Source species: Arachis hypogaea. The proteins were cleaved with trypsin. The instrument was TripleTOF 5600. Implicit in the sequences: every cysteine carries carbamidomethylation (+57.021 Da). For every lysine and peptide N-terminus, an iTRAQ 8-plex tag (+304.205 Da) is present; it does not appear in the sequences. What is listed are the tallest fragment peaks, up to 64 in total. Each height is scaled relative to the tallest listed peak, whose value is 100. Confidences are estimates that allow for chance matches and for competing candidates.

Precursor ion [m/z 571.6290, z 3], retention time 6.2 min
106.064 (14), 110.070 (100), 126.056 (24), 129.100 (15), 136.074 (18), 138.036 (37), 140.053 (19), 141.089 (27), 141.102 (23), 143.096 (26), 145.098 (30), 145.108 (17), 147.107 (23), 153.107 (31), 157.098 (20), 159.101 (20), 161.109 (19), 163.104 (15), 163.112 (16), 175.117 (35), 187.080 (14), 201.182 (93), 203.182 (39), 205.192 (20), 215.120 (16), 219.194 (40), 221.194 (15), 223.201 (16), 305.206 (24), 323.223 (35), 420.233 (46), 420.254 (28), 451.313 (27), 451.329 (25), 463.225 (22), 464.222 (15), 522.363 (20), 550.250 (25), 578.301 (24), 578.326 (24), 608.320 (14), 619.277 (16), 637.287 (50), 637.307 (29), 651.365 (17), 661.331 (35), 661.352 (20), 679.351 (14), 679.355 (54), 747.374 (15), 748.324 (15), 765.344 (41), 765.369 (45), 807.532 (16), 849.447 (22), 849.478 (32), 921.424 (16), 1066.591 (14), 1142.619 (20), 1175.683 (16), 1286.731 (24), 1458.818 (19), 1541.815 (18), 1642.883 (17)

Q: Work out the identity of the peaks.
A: 175.117 y1; 463.225 y5; 550.250 y6; 637.287 y7; 765.344 y8; 921.424 y10; 420.233 b1; 578.301 b3; 679.355 b4; 849.447 b6; 619.277 y7-H2O; 748.324 y8-NH3; 661.352 b4-H2O; 305.206 cleaved tag

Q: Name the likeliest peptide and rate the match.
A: N(+0.98)SATLGVQSSSGSGR (confidence 0.99)

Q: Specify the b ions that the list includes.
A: b1, b3, b4 and b6.

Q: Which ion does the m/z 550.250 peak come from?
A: m/z 550.250 is assigned as y6, that is, the last 6 residues (SSGSGR), charge 1+.